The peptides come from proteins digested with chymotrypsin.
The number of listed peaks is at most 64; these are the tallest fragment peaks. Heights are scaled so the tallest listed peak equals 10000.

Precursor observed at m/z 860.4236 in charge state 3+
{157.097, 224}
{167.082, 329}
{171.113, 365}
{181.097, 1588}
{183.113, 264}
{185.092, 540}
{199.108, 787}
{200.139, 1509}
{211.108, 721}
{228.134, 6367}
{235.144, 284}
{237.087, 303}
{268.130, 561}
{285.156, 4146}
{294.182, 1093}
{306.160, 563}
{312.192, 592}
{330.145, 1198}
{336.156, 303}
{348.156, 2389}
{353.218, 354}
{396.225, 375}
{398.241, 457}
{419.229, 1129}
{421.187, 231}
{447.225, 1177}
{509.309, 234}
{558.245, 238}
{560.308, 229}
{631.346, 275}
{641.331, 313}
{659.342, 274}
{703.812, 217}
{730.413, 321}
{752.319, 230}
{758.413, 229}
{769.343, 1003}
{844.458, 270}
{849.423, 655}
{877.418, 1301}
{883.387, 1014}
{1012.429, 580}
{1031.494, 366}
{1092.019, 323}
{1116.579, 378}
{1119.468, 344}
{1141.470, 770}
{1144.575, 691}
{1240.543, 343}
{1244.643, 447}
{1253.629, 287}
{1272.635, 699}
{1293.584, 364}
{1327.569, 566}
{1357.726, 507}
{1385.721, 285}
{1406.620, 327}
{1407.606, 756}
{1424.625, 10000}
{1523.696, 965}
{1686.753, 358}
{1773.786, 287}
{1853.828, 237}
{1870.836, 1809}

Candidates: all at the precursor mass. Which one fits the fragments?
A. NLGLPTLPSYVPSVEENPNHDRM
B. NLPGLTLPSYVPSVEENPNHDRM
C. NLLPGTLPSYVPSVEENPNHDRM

NLGLPTLPSYVPSVEENPNHDRM, option A.

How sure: high
Matched peaks:
157.097 int. PS-CO
167.082 int. PS-H2O
171.113 int. LG
181.097 int. PT-H2O
185.092 int. PS
199.108 int. PT
200.139 a2
211.108 b2-NH3
228.134 b2
268.130 b3-NH3
285.156 b3
294.182 int. LPT-H2O
306.160 y2
312.192 int. LPT
330.145 int. PSY-H2O
348.156 int. PSY
398.241 b4
421.187 y3
447.225 int. PSYV
558.245 y4
659.342 int. PTLPSY
703.812 y12-H2O++
752.319 y6-NH3
769.343 y6
883.387 y7
1012.429 y8
1141.470 y9
1240.543 y10
1327.569 y11
1406.620 y12-H2O
1407.606 y12-NH3
1424.625 y12
1523.696 y13
1686.753 y14
1773.786 y15
1853.828 y16-NH3
1870.836 y16